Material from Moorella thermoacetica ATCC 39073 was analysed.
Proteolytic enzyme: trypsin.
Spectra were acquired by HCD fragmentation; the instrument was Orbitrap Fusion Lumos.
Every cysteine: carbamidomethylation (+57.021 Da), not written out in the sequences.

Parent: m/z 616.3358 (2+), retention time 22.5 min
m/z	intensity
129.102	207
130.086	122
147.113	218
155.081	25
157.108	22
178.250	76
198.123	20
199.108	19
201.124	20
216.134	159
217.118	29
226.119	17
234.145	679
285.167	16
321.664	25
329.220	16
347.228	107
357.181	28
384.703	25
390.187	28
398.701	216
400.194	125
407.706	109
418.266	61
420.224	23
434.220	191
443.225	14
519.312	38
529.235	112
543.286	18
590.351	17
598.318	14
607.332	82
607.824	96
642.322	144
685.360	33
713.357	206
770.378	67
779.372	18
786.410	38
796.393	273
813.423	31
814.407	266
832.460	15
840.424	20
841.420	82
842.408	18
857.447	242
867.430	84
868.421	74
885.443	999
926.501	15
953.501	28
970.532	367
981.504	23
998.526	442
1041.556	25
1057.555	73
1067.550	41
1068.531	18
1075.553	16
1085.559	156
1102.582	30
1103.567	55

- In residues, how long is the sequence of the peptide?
  11 residues in total.

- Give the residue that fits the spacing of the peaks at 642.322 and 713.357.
  The gap comes to 71.035. The residue that fits is alanine (A), residue mass 71.037.

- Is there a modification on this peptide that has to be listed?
  No modification to report.

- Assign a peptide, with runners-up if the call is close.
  {"RQDELATAISK": "99%"}

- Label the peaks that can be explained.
  y1 = 147.11 | y2 = 234.15 | y3 = 347.23 | y4 = 418.27 | y5 = 519.31 | y6 = 590.35 | y10 = 1075.55 | b2 = 285.17 | b3 = 400.19 | b4 = 529.24 | b5 = 642.32 | b5 2+ = 321.66 | b6 = 713.36 | b6 2+ = 357.18 | b7 = 814.41 | b7 2+ = 407.71 | b8 = 885.44 | b8 2+ = 443.23 | b9 = 998.53 | b10 = 1085.56 | b10 2+ = 543.29 | y1-H2O = 129.10 | y1-NH3 = 130.09 | y2-H2O = 216.13 | y2-NH3 = 217.12 | y3-H2O = 329.22 | y10-H2O = 1057.56 | b7-H2O = 796.39 | b7-H2O 2+ = 398.70 | b8-H2O = 867.43 | b8-NH3 = 868.42 | b8-H2O 2+ = 434.22 | b9-NH3 = 981.50 | b10-H2O = 1067.55 | b10-NH3 = 1068.53 | a6 = 685.36 | a7 = 786.41 | a8 = 857.45 | a9 = 970.53 | p-H2O 2+ = 607.33 | p-NH3 2+ = 607.82 | internal-IS = 201.12

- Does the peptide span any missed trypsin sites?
  The enzyme failed to cut after R1, giving a count of 1.